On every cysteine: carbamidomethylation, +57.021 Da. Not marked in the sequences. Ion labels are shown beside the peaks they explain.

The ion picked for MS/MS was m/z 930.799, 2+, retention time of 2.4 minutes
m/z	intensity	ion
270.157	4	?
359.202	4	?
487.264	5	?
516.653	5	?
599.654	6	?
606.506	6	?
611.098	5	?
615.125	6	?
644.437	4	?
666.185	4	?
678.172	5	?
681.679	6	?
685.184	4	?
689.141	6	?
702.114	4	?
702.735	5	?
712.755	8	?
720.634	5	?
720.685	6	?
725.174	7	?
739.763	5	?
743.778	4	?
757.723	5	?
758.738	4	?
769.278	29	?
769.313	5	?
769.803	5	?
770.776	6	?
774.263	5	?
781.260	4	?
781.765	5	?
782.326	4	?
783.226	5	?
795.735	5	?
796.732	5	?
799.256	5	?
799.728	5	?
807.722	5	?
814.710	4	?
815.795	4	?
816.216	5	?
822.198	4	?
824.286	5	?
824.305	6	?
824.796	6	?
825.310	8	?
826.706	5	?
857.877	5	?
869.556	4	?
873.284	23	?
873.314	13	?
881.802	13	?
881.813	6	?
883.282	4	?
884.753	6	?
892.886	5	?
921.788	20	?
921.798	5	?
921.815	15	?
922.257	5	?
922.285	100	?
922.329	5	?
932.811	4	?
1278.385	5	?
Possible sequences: unidentified
Precursor neutral mass: 1859.583 Da

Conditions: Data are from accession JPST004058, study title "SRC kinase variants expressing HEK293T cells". The sample material stems from Homo sapiens. The sample: strain: HEK293T; material: cell lysate; extract: TiO2 phosphopeptide enrichment. The enzyme used for digestion was trypsin.